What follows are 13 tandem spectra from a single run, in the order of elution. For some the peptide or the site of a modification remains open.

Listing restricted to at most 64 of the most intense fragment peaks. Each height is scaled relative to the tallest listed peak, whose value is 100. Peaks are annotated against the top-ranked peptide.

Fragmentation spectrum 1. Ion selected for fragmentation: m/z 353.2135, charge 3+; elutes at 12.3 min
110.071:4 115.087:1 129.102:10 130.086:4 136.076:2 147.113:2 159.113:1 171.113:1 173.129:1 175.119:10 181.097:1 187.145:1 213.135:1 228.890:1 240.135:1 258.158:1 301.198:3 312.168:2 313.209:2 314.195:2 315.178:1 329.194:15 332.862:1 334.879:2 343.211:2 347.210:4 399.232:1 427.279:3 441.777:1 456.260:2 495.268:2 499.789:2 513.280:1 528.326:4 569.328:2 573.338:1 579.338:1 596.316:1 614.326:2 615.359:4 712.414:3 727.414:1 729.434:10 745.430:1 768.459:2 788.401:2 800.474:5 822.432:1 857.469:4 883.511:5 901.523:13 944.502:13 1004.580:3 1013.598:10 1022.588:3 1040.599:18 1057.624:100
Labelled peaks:
171.113  b2
175.119  y1
240.135  b3-H2O
313.209  y2-H2O
314.195  y2-NH3
347.210  precursor-H2O^3
427.279  y3-NH3
573.338  y4
596.316  b6-H2O
614.326  b6
712.414  y5-NH3
727.414  b7
729.434  y5
800.474  y6
883.511  b8
1057.624  precursor
Rank 1: VASARELRR
Estimated probability: 99%
Other candidates: nothing close
PTMs: none
Molecular formula: C43H80N18O13
Organism: Homo sapiens
Residues whose order the peaks leave open: V1-A2

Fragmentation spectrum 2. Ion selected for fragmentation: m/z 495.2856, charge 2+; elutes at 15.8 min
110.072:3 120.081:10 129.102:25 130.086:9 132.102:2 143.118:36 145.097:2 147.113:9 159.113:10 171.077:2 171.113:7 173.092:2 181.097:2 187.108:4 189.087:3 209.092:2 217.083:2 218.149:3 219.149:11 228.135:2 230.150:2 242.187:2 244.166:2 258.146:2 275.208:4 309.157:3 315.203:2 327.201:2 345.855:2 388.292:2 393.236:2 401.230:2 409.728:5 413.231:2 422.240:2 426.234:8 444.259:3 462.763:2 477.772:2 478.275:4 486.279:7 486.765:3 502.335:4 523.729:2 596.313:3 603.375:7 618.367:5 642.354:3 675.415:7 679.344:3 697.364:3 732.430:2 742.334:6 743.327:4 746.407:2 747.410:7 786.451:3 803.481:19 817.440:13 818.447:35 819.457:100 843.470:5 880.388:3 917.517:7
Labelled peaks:
129.102  y1-H2O
130.086  y1-NH3
143.118  a2
147.113  y1
159.113  int. VS-CO
171.113  b2
187.108  int. VS
189.087  int. SE-CO
217.083  int. SE
230.150  a3
242.187  int. LK
258.146  b3
275.208  y2
388.292  y3
401.230  y7-H2O^2
413.231  b8-H2O^2
422.240  b8^2
486.279  precursor-H2O^2
486.765  precursor-NH3^2
603.375  y5
697.364  b7-H2O
732.430  y6
819.457  y7
843.470  b8
Rank 1: AVSESQLKK
Estimated probability: 90%
Other candidates: nothing close
PTMs: none
Molecular formula: C42H76N12O15
Organism: Homo sapiens
Residues whose order the peaks leave open: A1-V2, S5-Q6

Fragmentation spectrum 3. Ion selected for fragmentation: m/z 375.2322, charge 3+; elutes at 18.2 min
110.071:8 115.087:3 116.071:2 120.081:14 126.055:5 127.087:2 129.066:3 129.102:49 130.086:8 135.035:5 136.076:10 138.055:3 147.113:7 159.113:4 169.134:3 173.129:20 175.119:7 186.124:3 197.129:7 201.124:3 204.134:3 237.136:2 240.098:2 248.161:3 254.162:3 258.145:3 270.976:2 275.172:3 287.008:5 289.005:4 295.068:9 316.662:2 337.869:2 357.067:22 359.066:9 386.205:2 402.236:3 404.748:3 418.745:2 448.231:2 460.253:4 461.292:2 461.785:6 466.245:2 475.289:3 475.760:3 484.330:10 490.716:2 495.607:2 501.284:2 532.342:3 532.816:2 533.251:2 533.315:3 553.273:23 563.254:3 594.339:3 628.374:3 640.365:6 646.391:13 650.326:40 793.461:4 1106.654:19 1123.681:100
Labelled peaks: none
Rank 1: unknown

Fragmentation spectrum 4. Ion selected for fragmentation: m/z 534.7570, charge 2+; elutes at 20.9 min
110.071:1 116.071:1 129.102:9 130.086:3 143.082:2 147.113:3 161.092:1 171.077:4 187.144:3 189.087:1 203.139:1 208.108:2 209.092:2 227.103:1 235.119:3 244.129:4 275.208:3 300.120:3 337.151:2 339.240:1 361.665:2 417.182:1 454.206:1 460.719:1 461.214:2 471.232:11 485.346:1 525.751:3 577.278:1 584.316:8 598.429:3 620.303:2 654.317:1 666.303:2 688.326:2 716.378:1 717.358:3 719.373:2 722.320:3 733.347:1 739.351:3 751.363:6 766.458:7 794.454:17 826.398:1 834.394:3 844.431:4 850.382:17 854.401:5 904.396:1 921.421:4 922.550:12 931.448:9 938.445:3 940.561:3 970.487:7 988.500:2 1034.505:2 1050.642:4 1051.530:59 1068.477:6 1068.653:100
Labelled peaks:
110.071  imm H
227.103  y2-NH3
235.119  b2
244.129  y2
525.751  precursor-H2O^2
666.303  y6
688.326  b7
834.394  y8
931.448  y9
Rank 1: HPPAPGMHPQ
Estimated probability: 45%
Other candidates: nothing close

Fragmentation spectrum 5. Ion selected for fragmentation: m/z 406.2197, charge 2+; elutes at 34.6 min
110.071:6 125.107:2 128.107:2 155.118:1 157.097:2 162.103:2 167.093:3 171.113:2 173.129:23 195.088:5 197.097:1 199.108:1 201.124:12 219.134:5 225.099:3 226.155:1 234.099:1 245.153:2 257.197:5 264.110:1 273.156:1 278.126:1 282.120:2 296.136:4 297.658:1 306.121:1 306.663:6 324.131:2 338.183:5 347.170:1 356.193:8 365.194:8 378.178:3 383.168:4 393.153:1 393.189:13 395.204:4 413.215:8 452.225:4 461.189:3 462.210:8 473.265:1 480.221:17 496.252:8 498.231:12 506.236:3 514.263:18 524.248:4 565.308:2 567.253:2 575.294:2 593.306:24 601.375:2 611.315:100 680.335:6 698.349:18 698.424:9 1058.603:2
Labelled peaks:
110.071  imm H
167.093  int. GH-CO
171.113  int. PT-CO
173.129  a2
195.088  int. GH
199.108  int. PT
201.124  b2
219.134  y2
225.099  int. HS
264.110  int. GHS-H2O
278.126  int. TGH-H2O
282.120  int. GHS
296.136  int. TGH
338.183  y3-H2O
356.193  y3
383.168  int. TGHS
393.189  int. PTGH
395.204  y4-H2O
413.215  y4
480.221  int. PTGHS
496.252  y5-H2O
514.263  y5
565.308  a6
575.294  b6-H2O
593.306  b6
611.315  y6
680.335  b7
698.349  y7
Rank 1: ISPTGHSL
Estimated probability: 99%
Other candidates: nothing close
PTMs: none
Molecular formula: C35H58N10O12
Residues whose order the peaks leave open: none

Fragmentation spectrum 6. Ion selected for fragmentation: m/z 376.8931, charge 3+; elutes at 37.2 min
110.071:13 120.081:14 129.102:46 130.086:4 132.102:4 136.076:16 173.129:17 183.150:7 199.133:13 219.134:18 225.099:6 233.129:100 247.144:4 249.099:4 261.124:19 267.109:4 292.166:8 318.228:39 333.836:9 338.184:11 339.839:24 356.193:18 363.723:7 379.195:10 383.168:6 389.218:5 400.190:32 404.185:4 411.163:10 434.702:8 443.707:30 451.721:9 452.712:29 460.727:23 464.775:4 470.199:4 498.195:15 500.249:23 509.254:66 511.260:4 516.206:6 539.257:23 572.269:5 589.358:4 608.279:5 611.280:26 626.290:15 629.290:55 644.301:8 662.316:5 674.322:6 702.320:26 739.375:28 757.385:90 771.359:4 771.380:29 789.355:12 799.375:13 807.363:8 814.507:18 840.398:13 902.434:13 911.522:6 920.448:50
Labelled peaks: none
Rank 1: unknown
Part of the spectrum fits: LPYKGSEHSL, 3+, precursor 377.53. Ions: y1 132.102, y2 219.134, y3 356.193, y5 572.269, y6 629.290, y7 757.385, y8 920.448

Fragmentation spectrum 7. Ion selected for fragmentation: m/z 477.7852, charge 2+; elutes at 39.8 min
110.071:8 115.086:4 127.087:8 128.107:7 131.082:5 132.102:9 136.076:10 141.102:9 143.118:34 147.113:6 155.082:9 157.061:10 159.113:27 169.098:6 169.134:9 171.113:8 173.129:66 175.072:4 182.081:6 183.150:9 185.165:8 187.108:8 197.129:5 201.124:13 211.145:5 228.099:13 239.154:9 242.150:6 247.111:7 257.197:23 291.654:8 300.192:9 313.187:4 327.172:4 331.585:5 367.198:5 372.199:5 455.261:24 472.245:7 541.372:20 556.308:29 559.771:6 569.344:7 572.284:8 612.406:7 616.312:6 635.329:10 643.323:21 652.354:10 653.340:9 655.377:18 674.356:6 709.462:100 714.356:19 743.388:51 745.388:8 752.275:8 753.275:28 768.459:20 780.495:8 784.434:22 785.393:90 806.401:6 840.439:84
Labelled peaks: none
Rank 1: not identified
Part of the spectrum fits: AVAAAAYYR, 2+, precursor 478.25. Ions: b2 171.113, b3 242.150, b4 313.187, b6 455.261, y4 572.284, y5 643.323, y6 714.356, y7 785.393

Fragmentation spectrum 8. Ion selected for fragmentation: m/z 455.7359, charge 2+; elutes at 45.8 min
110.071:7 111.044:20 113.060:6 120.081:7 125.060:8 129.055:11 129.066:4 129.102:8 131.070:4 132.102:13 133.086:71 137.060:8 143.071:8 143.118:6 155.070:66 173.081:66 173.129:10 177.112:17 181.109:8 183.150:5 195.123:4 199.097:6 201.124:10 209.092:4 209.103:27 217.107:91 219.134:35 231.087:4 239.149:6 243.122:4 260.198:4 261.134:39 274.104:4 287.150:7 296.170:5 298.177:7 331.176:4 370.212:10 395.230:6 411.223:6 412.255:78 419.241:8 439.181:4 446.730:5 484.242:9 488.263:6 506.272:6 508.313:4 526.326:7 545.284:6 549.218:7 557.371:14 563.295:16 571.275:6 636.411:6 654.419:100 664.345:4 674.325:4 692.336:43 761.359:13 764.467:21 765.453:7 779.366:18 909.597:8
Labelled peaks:
110.071  imm H
132.102  y1
181.109  a2
201.124  y2-H2O
209.103  b2
219.134  y2
274.104  int. SGE
298.177  int. PLS
419.241  b4
446.730  precursor-H2O^2
484.242  int. PLSGE
488.263  b5-H2O
506.272  b5
545.284  b6-H2O
563.295  b6
571.275  int. PLSGES
664.345  a7
674.325  b7-H2O
692.336  b7
761.359  b8-H2O
779.366  b8
Rank 1: HAPLSGESL
Estimated probability: 95%
Other candidates: nothing close
PTMs: none
Molecular formula: C39H63N11O14
Organism: Homo sapiens
Residues whose order the peaks leave open: H1-A2, P3-L4

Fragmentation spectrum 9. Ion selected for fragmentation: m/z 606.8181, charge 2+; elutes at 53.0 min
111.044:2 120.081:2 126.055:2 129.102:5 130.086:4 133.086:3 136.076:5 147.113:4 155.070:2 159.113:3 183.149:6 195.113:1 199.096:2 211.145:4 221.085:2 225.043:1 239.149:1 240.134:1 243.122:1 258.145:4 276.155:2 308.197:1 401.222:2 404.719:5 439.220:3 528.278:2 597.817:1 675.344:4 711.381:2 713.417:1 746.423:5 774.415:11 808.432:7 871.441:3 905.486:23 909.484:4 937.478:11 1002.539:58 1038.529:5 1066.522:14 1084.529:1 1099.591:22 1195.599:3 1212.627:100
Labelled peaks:
120.081  imm F
129.102  y1-H2O
130.086  y1-NH3
136.076  imm Y
147.113  y1
258.145  y2-H2O
276.155  y2
439.220  y3
528.278  b4
597.817  precursor-H2O^2
675.344  b5
746.423  a6
774.415  b6
909.484  a7
937.478  b7
1038.529  a8
1066.522  b8
1212.627  precursor
Rank 1: RIEEFVYEK
Estimated probability: 95%
Other candidates: nothing close
PTMs: none
Molecular formula: C56H85N13O17
Organism: Homo sapiens
Residues whose order the peaks leave open: R1-E4

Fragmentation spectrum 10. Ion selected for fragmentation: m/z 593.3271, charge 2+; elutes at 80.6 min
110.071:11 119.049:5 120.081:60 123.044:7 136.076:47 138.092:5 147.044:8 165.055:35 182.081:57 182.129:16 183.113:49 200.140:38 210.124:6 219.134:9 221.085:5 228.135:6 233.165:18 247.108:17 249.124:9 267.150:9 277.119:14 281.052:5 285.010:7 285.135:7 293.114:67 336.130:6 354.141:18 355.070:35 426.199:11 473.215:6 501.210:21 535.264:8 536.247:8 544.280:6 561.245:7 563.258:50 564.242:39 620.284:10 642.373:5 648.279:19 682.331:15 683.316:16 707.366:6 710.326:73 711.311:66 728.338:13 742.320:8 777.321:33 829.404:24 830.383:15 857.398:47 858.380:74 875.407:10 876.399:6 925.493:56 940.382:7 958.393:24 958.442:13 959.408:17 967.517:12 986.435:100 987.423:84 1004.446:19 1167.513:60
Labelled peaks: none
Rank 1: unknown

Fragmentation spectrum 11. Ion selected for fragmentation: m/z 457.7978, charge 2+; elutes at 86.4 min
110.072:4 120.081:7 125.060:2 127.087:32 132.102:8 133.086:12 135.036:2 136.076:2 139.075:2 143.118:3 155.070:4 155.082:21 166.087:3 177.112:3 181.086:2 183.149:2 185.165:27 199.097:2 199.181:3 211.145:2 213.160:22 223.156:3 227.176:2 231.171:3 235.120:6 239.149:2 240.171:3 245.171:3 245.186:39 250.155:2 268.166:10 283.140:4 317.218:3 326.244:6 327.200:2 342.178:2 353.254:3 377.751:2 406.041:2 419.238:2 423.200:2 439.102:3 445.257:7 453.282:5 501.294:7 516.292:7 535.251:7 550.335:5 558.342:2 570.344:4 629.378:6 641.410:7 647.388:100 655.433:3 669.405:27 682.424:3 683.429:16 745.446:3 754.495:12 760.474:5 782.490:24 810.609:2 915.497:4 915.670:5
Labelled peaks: none
Rank 1: not identified

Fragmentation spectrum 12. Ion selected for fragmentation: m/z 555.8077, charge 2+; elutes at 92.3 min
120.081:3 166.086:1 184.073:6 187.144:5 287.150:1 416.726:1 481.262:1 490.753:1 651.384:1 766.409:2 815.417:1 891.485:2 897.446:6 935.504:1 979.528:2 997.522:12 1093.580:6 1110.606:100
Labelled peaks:
120.081  imm F
416.726  b7^2
481.262  b8-H2O^2
815.417  b7-NH3
979.528  b8
1110.606  precursor
Rank 1: RSEGVFRFL
Estimated probability: 60%
Other candidates: nothing close

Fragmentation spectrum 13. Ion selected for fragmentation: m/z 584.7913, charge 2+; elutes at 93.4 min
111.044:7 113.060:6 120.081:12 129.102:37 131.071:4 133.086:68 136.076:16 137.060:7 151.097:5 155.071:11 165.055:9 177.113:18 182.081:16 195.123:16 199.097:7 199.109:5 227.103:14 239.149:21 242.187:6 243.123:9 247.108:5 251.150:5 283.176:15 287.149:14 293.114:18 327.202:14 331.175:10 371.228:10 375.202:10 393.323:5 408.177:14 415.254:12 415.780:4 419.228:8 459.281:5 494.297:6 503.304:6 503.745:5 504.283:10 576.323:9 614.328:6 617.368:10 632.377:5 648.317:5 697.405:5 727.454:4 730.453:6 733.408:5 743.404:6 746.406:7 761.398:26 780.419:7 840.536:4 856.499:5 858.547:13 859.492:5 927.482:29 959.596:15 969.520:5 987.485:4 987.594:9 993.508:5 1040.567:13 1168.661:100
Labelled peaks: none
Rank 1: no peptide assigned
Part of the spectrum fits: KLFDKLLEY, 2+, precursor 584.84. Ions: y1 182.081, b2 242.187, b4 504.283, b5 632.377, y6 780.419, b7 858.547, y7 927.482, b8 987.594, y8 1040.567

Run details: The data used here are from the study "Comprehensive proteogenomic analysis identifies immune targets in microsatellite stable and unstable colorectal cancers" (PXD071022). The biological material was derived from Homo sapiens. Recorded for this sample: material: primary tumor tissue (colon); clinical group: colorectal adenocarcinoma; extract: HLA class I peptides (W6/32 immunoprecipitation). Measurement was carried out with no protease digestion. Instrument | Orbitrap Ascend.